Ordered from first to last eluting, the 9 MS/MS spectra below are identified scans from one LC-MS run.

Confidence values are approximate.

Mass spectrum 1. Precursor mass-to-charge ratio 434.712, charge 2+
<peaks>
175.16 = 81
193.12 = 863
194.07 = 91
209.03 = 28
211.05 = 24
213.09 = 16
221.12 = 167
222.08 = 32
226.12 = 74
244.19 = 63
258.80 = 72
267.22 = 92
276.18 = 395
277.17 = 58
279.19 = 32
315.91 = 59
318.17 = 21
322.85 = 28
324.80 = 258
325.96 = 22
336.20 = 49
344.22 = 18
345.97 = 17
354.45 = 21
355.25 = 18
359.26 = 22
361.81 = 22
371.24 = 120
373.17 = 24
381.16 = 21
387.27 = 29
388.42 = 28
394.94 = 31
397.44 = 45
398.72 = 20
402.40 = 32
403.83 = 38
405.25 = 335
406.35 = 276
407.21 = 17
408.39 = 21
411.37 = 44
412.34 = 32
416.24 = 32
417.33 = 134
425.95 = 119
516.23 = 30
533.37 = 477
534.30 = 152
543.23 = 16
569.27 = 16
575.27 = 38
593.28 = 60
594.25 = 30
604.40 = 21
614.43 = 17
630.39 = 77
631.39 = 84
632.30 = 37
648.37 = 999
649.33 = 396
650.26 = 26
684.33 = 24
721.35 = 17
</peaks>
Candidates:
1. GYDKETR (confident)
Share of listed intensity explained: 73%
Order not fixed by the main ion series: G1-Y2
Ions assigned:
<peaks>
175.16 = 81 <y1>
193.12 = 863 <a2>
194.07 = 91 <unknown>
209.03 = 28 <unknown>
211.05 = 24 <unknown>
213.09 = 16 <unknown>
221.12 = 167 <b2>
222.08 = 32 <unknown>
226.12 = 74 <unknown>
244.19 = 63 <unknown>
258.80 = 72 <unknown>
267.22 = 92 <y4++>
276.18 = 395 <y2>
277.17 = 58 <unknown>
279.19 = 32 <unknown>
315.91 = 59 <unknown>
318.17 = 21 <b3-H2O>
322.85 = 28 <unknown>
324.80 = 258 <y5++>
325.96 = 22 <unknown>
336.20 = 49 <b3>
344.22 = 18 <unknown>
345.97 = 17 <unknown>
354.45 = 21 <unknown>
355.25 = 18 <unknown>
359.26 = 22 <unknown>
361.81 = 22 <unknown>
371.24 = 120 <unknown>
373.17 = 24 <unknown>
381.16 = 21 <unknown>
387.27 = 29 <y3-H2O>
388.42 = 28 <unknown>
394.94 = 31 <unknown>
397.44 = 45 <unknown>
398.72 = 20 <unknown>
402.40 = 32 <unknown>
403.83 = 38 <unknown>
405.25 = 335 <y3>
406.35 = 276 <unknown>
407.21 = 17 <unknown>
408.39 = 21 <unknown>
411.37 = 44 <unknown>
412.34 = 32 <unknown>
416.24 = 32 <unknown>
417.33 = 134 <unknown>
425.95 = 119 <precursor-H2O++>
516.23 = 30 <unknown>
533.37 = 477 <y4>
534.30 = 152 <y4 isotope>
543.23 = 16 <unknown>
569.27 = 16 <unknown>
575.27 = 38 <b5-H2O>
593.28 = 60 <b5>
594.25 = 30 <b5 isotope>
604.40 = 21 <unknown>
614.43 = 17 <unknown>
630.39 = 77 <y5-H2O>
631.39 = 84 <y5-NH3>
632.30 = 37 <y5-NH3 isotope>
648.37 = 999 <y5>
649.33 = 396 <y5 isotope>
650.26 = 26 <unknown>
684.33 = 24 <unknown>
721.35 = 17 <unknown>
</peaks>

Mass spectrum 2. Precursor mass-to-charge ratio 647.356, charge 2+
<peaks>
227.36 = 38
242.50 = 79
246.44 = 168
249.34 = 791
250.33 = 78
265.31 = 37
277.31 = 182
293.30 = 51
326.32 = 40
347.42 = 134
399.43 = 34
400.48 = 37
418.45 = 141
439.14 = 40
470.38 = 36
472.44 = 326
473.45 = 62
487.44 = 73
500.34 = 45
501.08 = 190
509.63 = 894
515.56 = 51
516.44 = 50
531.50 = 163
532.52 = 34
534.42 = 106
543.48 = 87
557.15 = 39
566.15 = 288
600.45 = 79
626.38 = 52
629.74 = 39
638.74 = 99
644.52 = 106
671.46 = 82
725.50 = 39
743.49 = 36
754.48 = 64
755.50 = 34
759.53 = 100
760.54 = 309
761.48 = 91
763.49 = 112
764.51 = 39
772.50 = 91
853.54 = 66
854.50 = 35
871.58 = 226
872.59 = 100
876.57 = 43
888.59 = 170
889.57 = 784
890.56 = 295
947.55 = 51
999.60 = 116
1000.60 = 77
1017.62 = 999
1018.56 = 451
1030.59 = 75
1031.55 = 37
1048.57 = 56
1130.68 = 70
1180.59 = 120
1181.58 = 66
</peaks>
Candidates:
1. YLKENDIATVK (confident)
Share of listed intensity explained: 70%
Order not fixed by the main ion series: N5-D6, V10-K11
Ions assigned:
<peaks>
227.36 = 38 <unknown>
242.50 = 79 <unknown>
246.44 = 168 <y2>
249.34 = 791 <a2>
250.33 = 78 <unknown>
265.31 = 37 <unknown>
277.31 = 182 <b2>
293.30 = 51 <unknown>
326.32 = 40 <unknown>
347.42 = 134 <y3>
399.43 = 34 <unknown>
400.48 = 37 <unknown>
418.45 = 141 <y4>
439.14 = 40 <unknown>
470.38 = 36 <unknown>
472.44 = 326 <unknown>
473.45 = 62 <unknown>
487.44 = 73 <unknown>
500.34 = 45 <unknown>
501.08 = 190 <unknown>
509.63 = 894 <y9++>
515.56 = 51 <unknown>
516.44 = 50 <unknown>
531.50 = 163 <y5>
532.52 = 34 <y5 isotope>
534.42 = 106 <b4>
543.48 = 87 <unknown>
557.15 = 39 <unknown>
566.15 = 288 <y10++>
600.45 = 79 <unknown>
626.38 = 52 <unknown>
629.74 = 39 <unknown>
638.74 = 99 <precursor-H2O++>
644.52 = 106 <unknown>
671.46 = 82 <unknown>
725.50 = 39 <unknown>
743.49 = 36 <y7-NH3>
754.48 = 64 <unknown>
755.50 = 34 <unknown>
759.53 = 100 <unknown>
760.54 = 309 <y7>
761.48 = 91 <y7 isotope>
763.49 = 112 <b6>
764.51 = 39 <b6 isotope>
772.50 = 91 <unknown>
853.54 = 66 <unknown>
854.50 = 35 <unknown>
871.58 = 226 <y8-H2O>
872.59 = 100 <unknown>
876.57 = 43 <b7>
888.59 = 170 <unknown>
889.57 = 784 <y8>
890.56 = 295 <y8 isotope>
947.55 = 51 <b8>
999.60 = 116 <y9-H2O>
1000.60 = 77 <unknown>
1017.62 = 999 <y9>
1018.56 = 451 <y9 isotope>
1030.59 = 75 <b9-H2O>
1031.55 = 37 <unknown>
1048.57 = 56 <b9>
1130.68 = 70 <unknown>
1180.59 = 120 <unknown>
1181.58 = 66 <unknown>
</peaks>

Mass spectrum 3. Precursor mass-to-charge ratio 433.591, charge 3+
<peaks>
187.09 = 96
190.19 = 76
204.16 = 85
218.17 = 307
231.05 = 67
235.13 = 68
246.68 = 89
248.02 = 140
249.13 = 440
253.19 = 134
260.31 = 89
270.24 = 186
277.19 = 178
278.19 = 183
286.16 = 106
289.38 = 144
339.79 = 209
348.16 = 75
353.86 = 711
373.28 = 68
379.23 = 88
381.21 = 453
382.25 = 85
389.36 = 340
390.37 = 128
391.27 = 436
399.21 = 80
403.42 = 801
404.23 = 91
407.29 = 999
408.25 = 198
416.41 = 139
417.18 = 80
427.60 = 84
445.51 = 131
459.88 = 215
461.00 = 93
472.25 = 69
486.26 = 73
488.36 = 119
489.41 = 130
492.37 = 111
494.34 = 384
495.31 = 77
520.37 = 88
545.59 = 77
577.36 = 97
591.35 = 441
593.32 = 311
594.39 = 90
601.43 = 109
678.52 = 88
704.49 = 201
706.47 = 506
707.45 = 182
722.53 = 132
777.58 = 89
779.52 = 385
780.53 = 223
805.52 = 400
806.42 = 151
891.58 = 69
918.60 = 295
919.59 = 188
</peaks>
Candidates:
1. LRHIGEVLYAK (confident)
Share of listed intensity explained: 61%
Order not fixed by the main ion series: L1-R2, A10-K11
Ions assigned:
<peaks>
187.09 = 96 <unknown>
190.19 = 76 <unknown>
204.16 = 85 <b3++>
218.17 = 307 <y2>
231.05 = 67 <unknown>
235.13 = 68 <unknown>
246.68 = 89 <unknown>
248.02 = 140 <unknown>
249.13 = 440 <unknown>
253.19 = 134 <b2-NH3>
260.31 = 89 <unknown>
270.24 = 186 <b2>
277.19 = 178 <unknown>
278.19 = 183 <unknown>
286.16 = 106 <unknown>
289.38 = 144 <b5++>
339.79 = 209 <unknown>
348.16 = 75 <unknown>
353.86 = 711 <b6++>
373.28 = 68 <unknown>
379.23 = 88 <unknown>
381.21 = 453 <y3>
382.25 = 85 <y3 isotope>
389.36 = 340 <unknown>
390.37 = 128 <unknown>
391.27 = 436 <unknown>
399.21 = 80 <unknown>
403.42 = 801 <b7++>
404.23 = 91 <unknown>
407.29 = 999 <b3>
408.25 = 198 <b3 isotope>
416.41 = 139 <unknown>
417.18 = 80 <unknown>
427.60 = 84 <precursor-H2O+++>
445.51 = 131 <unknown>
459.88 = 215 <b8++>
461.00 = 93 <unknown>
472.25 = 69 <unknown>
486.26 = 73 <unknown>
488.36 = 119 <unknown>
489.41 = 130 <unknown>
492.37 = 111 <a4>
494.34 = 384 <y4>
495.31 = 77 <y4 isotope>
520.37 = 88 <b4>
545.59 = 77 <unknown>
577.36 = 97 <b5>
591.35 = 441 <unknown>
593.32 = 311 <y5 or y10++>
594.39 = 90 <unknown>
601.43 = 109 <unknown>
678.52 = 88 <unknown>
704.49 = 201 <unknown>
706.47 = 506 <b6>
707.45 = 182 <b6 isotope>
722.53 = 132 <y6>
777.58 = 89 <unknown>
779.52 = 385 <y7>
780.53 = 223 <y7 isotope>
805.52 = 400 <b7>
806.42 = 151 <b7 isotope>
891.58 = 69 <unknown>
918.60 = 295 <b8>
919.59 = 188 <b8 isotope>
</peaks>

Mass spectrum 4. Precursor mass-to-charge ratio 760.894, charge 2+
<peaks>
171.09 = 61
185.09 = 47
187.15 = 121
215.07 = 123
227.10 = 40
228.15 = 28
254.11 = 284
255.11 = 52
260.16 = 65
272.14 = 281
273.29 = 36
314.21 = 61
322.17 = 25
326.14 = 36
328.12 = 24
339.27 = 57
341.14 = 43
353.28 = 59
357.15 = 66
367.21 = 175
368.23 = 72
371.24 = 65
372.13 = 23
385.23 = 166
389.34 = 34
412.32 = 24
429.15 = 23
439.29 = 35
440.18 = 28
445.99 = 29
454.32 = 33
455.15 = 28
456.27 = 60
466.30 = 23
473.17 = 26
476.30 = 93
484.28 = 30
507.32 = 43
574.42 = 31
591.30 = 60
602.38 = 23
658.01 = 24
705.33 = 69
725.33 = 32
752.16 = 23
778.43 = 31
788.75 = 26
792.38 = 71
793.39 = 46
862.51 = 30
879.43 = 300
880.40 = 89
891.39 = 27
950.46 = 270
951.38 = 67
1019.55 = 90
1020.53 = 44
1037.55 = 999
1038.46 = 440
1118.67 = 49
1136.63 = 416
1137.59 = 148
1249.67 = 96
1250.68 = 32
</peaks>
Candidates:
1. GITLVSASSNDSELK (confident)
Share of listed intensity explained: 75%
Order not fixed by the main ion series: G1-I2, L14-K15
Ions assigned:
<peaks>
171.09 = 61 <b2>
185.09 = 47 <unknown>
187.15 = 121 <unknown>
215.07 = 123 <unknown>
227.10 = 40 <unknown>
228.15 = 28 <unknown>
254.11 = 284 <b3-H2O>
255.11 = 52 <unknown>
260.16 = 65 <y2>
272.14 = 281 <b3>
273.29 = 36 <unknown>
314.21 = 61 <unknown>
322.17 = 25 <unknown>
326.14 = 36 <unknown>
328.12 = 24 <unknown>
339.27 = 57 <unknown>
341.14 = 43 <unknown>
353.28 = 59 <unknown>
357.15 = 66 <unknown>
367.21 = 175 <b4-H2O>
368.23 = 72 <unknown>
371.24 = 65 <y3-H2O>
372.13 = 23 <unknown>
385.23 = 166 <b4>
389.34 = 34 <y3>
412.32 = 24 <unknown>
429.15 = 23 <unknown>
439.29 = 35 <unknown>
440.18 = 28 <unknown>
445.99 = 29 <unknown>
454.32 = 33 <unknown>
455.15 = 28 <unknown>
456.27 = 60 <a5>
466.30 = 23 <b5-H2O>
473.17 = 26 <unknown>
476.30 = 93 <y4>
484.28 = 30 <b5>
507.32 = 43 <unknown>
574.42 = 31 <unknown>
591.30 = 60 <y5>
602.38 = 23 <unknown>
658.01 = 24 <unknown>
705.33 = 69 <y6>
725.33 = 32 <unknown>
752.16 = 23 <unknown>
778.43 = 31 <unknown>
788.75 = 26 <unknown>
792.38 = 71 <y7>
793.39 = 46 <y7 isotope>
862.51 = 30 <unknown>
879.43 = 300 <y8>
880.40 = 89 <y8 isotope>
891.39 = 27 <unknown>
950.46 = 270 <y9>
951.38 = 67 <y9 isotope>
1019.55 = 90 <y10-H2O>
1020.53 = 44 <unknown>
1037.55 = 999 <y10>
1038.46 = 440 <y10 isotope>
1118.67 = 49 <unknown>
1136.63 = 416 <y11>
1137.59 = 148 <y11 isotope>
1249.67 = 96 <y12>
1250.68 = 32 <y12 isotope>
</peaks>

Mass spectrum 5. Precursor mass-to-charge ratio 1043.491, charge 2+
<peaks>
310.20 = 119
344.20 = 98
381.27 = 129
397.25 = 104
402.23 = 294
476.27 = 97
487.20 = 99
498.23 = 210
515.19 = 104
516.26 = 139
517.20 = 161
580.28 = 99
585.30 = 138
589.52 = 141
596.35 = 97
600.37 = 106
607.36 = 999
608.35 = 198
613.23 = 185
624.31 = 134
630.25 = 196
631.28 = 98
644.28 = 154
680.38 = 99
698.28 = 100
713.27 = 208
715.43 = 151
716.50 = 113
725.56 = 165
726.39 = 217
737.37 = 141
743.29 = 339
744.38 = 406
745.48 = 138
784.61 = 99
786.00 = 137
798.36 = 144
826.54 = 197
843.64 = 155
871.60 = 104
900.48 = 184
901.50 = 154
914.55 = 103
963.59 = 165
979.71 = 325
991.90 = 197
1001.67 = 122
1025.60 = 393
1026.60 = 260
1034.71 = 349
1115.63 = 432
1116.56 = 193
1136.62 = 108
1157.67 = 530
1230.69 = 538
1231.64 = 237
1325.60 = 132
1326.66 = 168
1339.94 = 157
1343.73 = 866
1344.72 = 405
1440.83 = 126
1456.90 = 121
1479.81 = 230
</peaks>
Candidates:
1. IDDGDNILDNTGVHPEAYK (confident)
Share of listed intensity explained: 58%
Order not fixed by the main ion series: I1-D3, G4-D5, G12-V13, P15-E16, Y18-K19
Ions assigned:
<peaks>
310.20 = 119 <y2>
344.20 = 98 <b3>
381.27 = 129 <y3>
397.25 = 104 <unknown>
402.23 = 294 <unknown>
476.27 = 97 <unknown>
487.20 = 99 <unknown>
498.23 = 210 <b5-H2O>
515.19 = 104 <unknown>
516.26 = 139 <b5>
517.20 = 161 <unknown>
580.28 = 99 <unknown>
585.30 = 138 <unknown>
589.52 = 141 <unknown>
596.35 = 97 <unknown>
600.37 = 106 <unknown>
607.36 = 999 <y5>
608.35 = 198 <y5 isotope>
613.23 = 185 <b6-NH3>
624.31 = 134 <unknown>
630.25 = 196 <b6>
631.28 = 98 <b6 isotope>
644.28 = 154 <unknown>
680.38 = 99 <unknown>
698.28 = 100 <unknown>
713.27 = 208 <unknown>
715.43 = 151 <a7>
716.50 = 113 <unknown>
725.56 = 165 <unknown>
726.39 = 217 <b7-NH3 or y6-H2O>
737.37 = 141 <unknown>
743.29 = 339 <b7>
744.38 = 406 <y6>
745.48 = 138 <y6 isotope>
784.61 = 99 <unknown>
786.00 = 137 <y14++>
798.36 = 144 <unknown>
826.54 = 197 <unknown>
843.64 = 155 <y15++ or y7>
871.60 = 104 <unknown>
900.48 = 184 <y8>
901.50 = 154 <unknown>
914.55 = 103 <unknown>
963.59 = 165 <unknown>
979.71 = 325 <unknown>
991.90 = 197 <unknown>
1001.67 = 122 <y9>
1025.60 = 393 <unknown>
1026.60 = 260 <unknown>
1034.71 = 349 <precursor-H2O++>
1115.63 = 432 <y10>
1116.56 = 193 <y10 isotope>
1136.62 = 108 <unknown>
1157.67 = 530 <unknown>
1230.69 = 538 <y11>
1231.64 = 237 <y11 isotope>
1325.60 = 132 <b13-NH3>
1326.66 = 168 <y12-NH3>
1339.94 = 157 <unknown>
1343.73 = 866 <y12>
1344.72 = 405 <y12 isotope>
1440.83 = 126 <unknown>
1456.90 = 121 <y13>
1479.81 = 230 <b14>
</peaks>

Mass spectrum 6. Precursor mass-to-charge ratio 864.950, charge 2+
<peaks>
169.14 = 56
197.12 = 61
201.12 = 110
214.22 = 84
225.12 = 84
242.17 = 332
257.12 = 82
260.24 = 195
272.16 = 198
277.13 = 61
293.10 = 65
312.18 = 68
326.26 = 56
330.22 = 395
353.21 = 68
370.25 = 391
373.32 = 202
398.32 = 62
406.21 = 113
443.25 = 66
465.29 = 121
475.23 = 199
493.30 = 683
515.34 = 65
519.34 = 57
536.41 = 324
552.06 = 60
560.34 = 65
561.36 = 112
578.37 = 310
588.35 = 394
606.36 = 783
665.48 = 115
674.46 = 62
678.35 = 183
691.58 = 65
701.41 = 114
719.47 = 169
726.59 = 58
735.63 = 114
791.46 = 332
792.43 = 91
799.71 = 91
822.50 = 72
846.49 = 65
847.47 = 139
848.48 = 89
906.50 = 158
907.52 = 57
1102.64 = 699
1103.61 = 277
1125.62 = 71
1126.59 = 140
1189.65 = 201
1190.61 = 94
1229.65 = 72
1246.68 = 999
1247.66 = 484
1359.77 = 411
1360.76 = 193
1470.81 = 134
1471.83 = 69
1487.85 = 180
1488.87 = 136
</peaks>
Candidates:
1. IQQIGSPVDIYNEPR (confident)
Share of listed intensity explained: 53%
Order not fixed by the main ion series: I1-Q2, P7-V8, N12-E13, P14-R15
Ions assigned:
<peaks>
169.14 = 56 <unknown>
197.12 = 61 <unknown>
201.12 = 110 <unknown>
214.22 = 84 <a2>
225.12 = 84 <b2-NH3>
242.17 = 332 <b2>
257.12 = 82 <unknown>
260.24 = 195 <unknown>
272.16 = 198 <y2>
277.13 = 61 <unknown>
293.10 = 65 <unknown>
312.18 = 68 <unknown>
326.26 = 56 <unknown>
330.22 = 395 <unknown>
353.21 = 68 <b3-NH3>
370.25 = 391 <b3>
373.32 = 202 <unknown>
398.32 = 62 <unknown>
406.21 = 113 <unknown>
443.25 = 66 <unknown>
465.29 = 121 <b4-H2O>
475.23 = 199 <unknown>
493.30 = 683 <unknown>
515.34 = 65 <y4>
519.34 = 57 <unknown>
536.41 = 324 <unknown>
552.06 = 60 <y9++>
560.34 = 65 <unknown>
561.36 = 112 <unknown>
578.37 = 310 <unknown>
588.35 = 394 <unknown>
606.36 = 783 <unknown>
665.48 = 115 <unknown>
674.46 = 62 <unknown>
678.35 = 183 <y5>
691.58 = 65 <unknown>
701.41 = 114 <unknown>
719.47 = 169 <unknown>
726.59 = 58 <unknown>
735.63 = 114 <y13-H2O++>
791.46 = 332 <y6>
792.43 = 91 <y6 isotope>
799.71 = 91 <y14-H2O++>
822.50 = 72 <unknown>
846.49 = 65 <unknown>
847.47 = 139 <unknown>
848.48 = 89 <unknown>
906.50 = 158 <y7>
907.52 = 57 <y7 isotope>
1102.64 = 699 <y9>
1103.61 = 277 <y9 isotope>
1125.62 = 71 <unknown>
1126.59 = 140 <unknown>
1189.65 = 201 <y10>
1190.61 = 94 <y10 isotope>
1229.65 = 72 <y11-NH3>
1246.68 = 999 <y11>
1247.66 = 484 <y11 isotope>
1359.77 = 411 <y12>
1360.76 = 193 <y12 isotope>
1470.81 = 134 <y13-NH3>
1471.83 = 69 <y13-NH3 isotope>
1487.85 = 180 <y13>
1488.87 = 136 <y13 isotope>
</peaks>

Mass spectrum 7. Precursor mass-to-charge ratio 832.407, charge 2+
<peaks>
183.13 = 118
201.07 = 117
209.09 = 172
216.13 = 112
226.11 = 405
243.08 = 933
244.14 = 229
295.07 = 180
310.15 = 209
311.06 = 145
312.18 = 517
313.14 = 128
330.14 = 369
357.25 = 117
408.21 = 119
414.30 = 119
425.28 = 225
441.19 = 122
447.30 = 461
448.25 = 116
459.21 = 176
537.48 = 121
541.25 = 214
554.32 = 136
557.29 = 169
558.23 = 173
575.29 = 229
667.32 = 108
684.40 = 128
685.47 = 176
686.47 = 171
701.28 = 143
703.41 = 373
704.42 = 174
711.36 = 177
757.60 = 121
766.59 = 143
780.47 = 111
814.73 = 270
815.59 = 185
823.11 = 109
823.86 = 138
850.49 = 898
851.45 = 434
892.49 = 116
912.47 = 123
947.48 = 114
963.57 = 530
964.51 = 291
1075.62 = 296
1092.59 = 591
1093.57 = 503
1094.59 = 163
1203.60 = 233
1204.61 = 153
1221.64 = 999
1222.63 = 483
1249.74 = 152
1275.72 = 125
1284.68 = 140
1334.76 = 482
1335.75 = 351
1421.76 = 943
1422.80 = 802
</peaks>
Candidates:
1. NQSLEEIFQQHYK (confident)
Share of listed intensity explained: 74%
Order not fixed by the main ion series: N1-Q2, Y12-K13
Ions assigned:
<peaks>
183.13 = 118 <unknown>
201.07 = 117 <unknown>
209.09 = 172 <unknown>
216.13 = 112 <unknown>
226.11 = 405 <b2-NH3>
243.08 = 933 <b2>
244.14 = 229 <unknown>
295.07 = 180 <unknown>
310.15 = 209 <y2>
311.06 = 145 <unknown>
312.18 = 517 <b3-H2O>
313.14 = 128 <unknown>
330.14 = 369 <b3>
357.25 = 117 <unknown>
408.21 = 119 <unknown>
414.30 = 119 <unknown>
425.28 = 225 <b4-H2O>
441.19 = 122 <unknown>
447.30 = 461 <y3>
448.25 = 116 <y3 isotope>
459.21 = 176 <unknown>
537.48 = 121 <unknown>
541.25 = 214 <unknown>
554.32 = 136 <b5-H2O>
557.29 = 169 <y4-H2O>
558.23 = 173 <y4-NH3>
575.29 = 229 <y4>
667.32 = 108 <unknown>
684.40 = 128 <b6-NH3>
685.47 = 176 <y5-H2O>
686.47 = 171 <unknown>
701.28 = 143 <b6>
703.41 = 373 <y5>
704.42 = 174 <y5 isotope>
711.36 = 177 <y11++>
757.60 = 121 <unknown>
766.59 = 143 <y12-H2O++>
780.47 = 111 <unknown>
814.73 = 270 <unknown>
815.59 = 185 <unknown>
823.11 = 109 <unknown>
823.86 = 138 <unknown>
850.49 = 898 <y6>
851.45 = 434 <y6 isotope>
892.49 = 116 <unknown>
912.47 = 123 <unknown>
947.48 = 114 <unknown>
963.57 = 530 <y7>
964.51 = 291 <y7 isotope>
1075.62 = 296 <y8-NH3>
1092.59 = 591 <y8>
1093.57 = 503 <y8 isotope>
1094.59 = 163 <unknown>
1203.60 = 233 <y9-H2O>
1204.61 = 153 <unknown>
1221.64 = 999 <y9>
1222.63 = 483 <y9 isotope>
1249.74 = 152 <unknown>
1275.72 = 125 <unknown>
1284.68 = 140 <unknown>
1334.76 = 482 <y10>
1335.75 = 351 <y10 isotope>
1421.76 = 943 <y11>
1422.80 = 802 <y11 isotope>
</peaks>

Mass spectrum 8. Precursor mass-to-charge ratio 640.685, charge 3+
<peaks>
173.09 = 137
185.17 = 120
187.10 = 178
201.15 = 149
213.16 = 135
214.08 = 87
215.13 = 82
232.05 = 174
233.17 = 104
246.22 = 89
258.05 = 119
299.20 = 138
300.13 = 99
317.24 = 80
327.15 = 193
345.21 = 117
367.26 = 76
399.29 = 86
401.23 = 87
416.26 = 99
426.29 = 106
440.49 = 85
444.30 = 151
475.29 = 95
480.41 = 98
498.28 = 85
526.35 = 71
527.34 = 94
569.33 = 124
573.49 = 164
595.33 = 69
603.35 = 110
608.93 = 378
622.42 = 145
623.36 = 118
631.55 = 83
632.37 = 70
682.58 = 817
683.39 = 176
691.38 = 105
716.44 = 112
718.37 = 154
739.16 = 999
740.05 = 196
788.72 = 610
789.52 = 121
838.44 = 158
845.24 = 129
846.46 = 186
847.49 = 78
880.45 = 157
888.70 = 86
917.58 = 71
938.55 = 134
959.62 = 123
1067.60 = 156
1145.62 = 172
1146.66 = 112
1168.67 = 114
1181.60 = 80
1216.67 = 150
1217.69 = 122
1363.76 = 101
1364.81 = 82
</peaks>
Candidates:
1. SGSLVIFAGELKDQTGAVK (confident)
Share of listed intensity explained: 60%
Order not fixed by the main ion series: S1-G2, G9-E10, T15-G16, V18-K19
Ions assigned:
<peaks>
173.09 = 137 <unknown>
185.17 = 120 <unknown>
187.10 = 178 <unknown>
201.15 = 149 <unknown>
213.16 = 135 <unknown>
214.08 = 87 <unknown>
215.13 = 82 <unknown>
232.05 = 174 <b3>
233.17 = 104 <unknown>
246.22 = 89 <y2>
258.05 = 119 <unknown>
299.20 = 138 <y3-H2O>
300.13 = 99 <unknown>
317.24 = 80 <y3>
327.15 = 193 <b4-H2O>
345.21 = 117 <b4>
367.26 = 76 <unknown>
399.29 = 86 <unknown>
401.23 = 87 <unknown>
416.26 = 99 <a5>
426.29 = 106 <b5-H2O>
440.49 = 85 <unknown>
444.30 = 151 <b5>
475.29 = 95 <y5>
480.41 = 98 <y9++>
498.28 = 85 <unknown>
526.35 = 71 <y15+++>
527.34 = 94 <unknown>
569.33 = 124 <unknown>
573.49 = 164 <y11++>
595.33 = 69 <unknown>
603.35 = 110 <y6>
608.93 = 378 <y12++>
622.42 = 145 <unknown>
623.36 = 118 <unknown>
631.55 = 83 <unknown>
632.37 = 70 <unknown>
682.58 = 817 <y13++>
683.39 = 176 <unknown>
691.38 = 105 <unknown>
716.44 = 112 <unknown>
718.37 = 154 <y7>
739.16 = 999 <y14++>
740.05 = 196 <unknown>
788.72 = 610 <y15++>
789.52 = 121 <unknown>
838.44 = 158 <unknown>
845.24 = 129 <y16++>
846.46 = 186 <y8>
847.49 = 78 <y8 isotope>
880.45 = 157 <unknown>
888.70 = 86 <y17++>
917.58 = 71 <unknown>
938.55 = 134 <unknown>
959.62 = 123 <y9>
1067.60 = 156 <unknown>
1145.62 = 172 <y11>
1146.66 = 112 <y11 isotope>
1168.67 = 114 <unknown>
1181.60 = 80 <unknown>
1216.67 = 150 <y12>
1217.69 = 122 <y12 isotope>
1363.76 = 101 <y13>
1364.81 = 82 <y13 isotope>
</peaks>

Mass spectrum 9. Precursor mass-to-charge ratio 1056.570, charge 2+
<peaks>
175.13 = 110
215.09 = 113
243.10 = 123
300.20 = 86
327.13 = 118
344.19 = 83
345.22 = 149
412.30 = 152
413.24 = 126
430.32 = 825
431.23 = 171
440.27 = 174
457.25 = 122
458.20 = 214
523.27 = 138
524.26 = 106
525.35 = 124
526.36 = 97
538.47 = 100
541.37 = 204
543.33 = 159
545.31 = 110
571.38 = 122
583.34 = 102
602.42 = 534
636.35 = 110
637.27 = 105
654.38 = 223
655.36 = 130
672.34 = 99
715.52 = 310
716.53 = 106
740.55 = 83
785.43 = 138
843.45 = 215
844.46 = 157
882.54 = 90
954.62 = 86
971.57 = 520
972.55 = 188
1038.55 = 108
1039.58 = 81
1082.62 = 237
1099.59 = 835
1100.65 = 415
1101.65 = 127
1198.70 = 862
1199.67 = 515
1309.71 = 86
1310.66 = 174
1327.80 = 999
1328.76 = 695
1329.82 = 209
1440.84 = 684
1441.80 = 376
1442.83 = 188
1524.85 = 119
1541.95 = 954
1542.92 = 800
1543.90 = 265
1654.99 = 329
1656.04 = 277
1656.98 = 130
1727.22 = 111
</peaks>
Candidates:
1. LEGSALTLEVQQQLGDGVVR (confident)
Share of listed intensity explained: 81%
Order not fixed by the main ion series: L1-E2, S4-A5, G17-V19
Ions assigned:
<peaks>
175.13 = 110 <y1>
215.09 = 113 <a2>
243.10 = 123 <b2>
300.20 = 86 <b3>
327.13 = 118 <unknown>
344.19 = 83 <unknown>
345.22 = 149 <unknown>
412.30 = 152 <y4-H2O>
413.24 = 126 <unknown>
430.32 = 825 <y4>
431.23 = 171 <y4 isotope>
440.27 = 174 <b5-H2O>
457.25 = 122 <unknown>
458.20 = 214 <b5>
523.27 = 138 <unknown>
524.26 = 106 <unknown>
525.35 = 124 <unknown>
526.36 = 97 <unknown>
538.47 = 100 <unknown>
541.37 = 204 <y10-H2O++>
543.33 = 159 <a6>
545.31 = 110 <y5>
571.38 = 122 <b6>
583.34 = 102 <unknown>
602.42 = 534 <y6>
636.35 = 110 <unknown>
637.27 = 105 <unknown>
654.38 = 223 <b7-H2O>
655.36 = 130 <unknown>
672.34 = 99 <b7>
715.52 = 310 <y7>
716.53 = 106 <y7 isotope>
740.55 = 83 <unknown>
785.43 = 138 <b8>
843.45 = 215 <y8>
844.46 = 157 <unknown>
882.54 = 90 <unknown>
954.62 = 86 <y9-NH3>
971.57 = 520 <y9>
972.55 = 188 <y9 isotope>
1038.55 = 108 <unknown>
1039.58 = 81 <unknown>
1082.62 = 237 <y10-NH3>
1099.59 = 835 <y10>
1100.65 = 415 <y10 isotope>
1101.65 = 127 <unknown>
1198.70 = 862 <y11>
1199.67 = 515 <y11 isotope>
1309.71 = 86 <y12-H2O>
1310.66 = 174 <y12-NH3>
1327.80 = 999 <y12>
1328.76 = 695 <y12 isotope>
1329.82 = 209 <unknown>
1440.84 = 684 <y13>
1441.80 = 376 <y13 isotope>
1442.83 = 188 <unknown>
1524.85 = 119 <y14-NH3>
1541.95 = 954 <y14>
1542.92 = 800 <y14 isotope>
1543.90 = 265 <unknown>
1654.99 = 329 <y15>
1656.04 = 277 <y15 isotope>
1656.98 = 130 <unknown>
1727.22 = 111 <unknown>
</peaks>

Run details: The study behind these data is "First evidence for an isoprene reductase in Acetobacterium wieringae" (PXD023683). The sample: organism: enrichment culture (Acetobacterium wieringae and Comamonas sp.); material: cells; medium: H2/bicarbonate minimal medium; treatment: no isoprene; time: 10 days. The enzyme used for digestion was trypsin. Instrument: Orbitrap Fusion Lumos, HCD. Fragment tolerance: 0.5 m/z.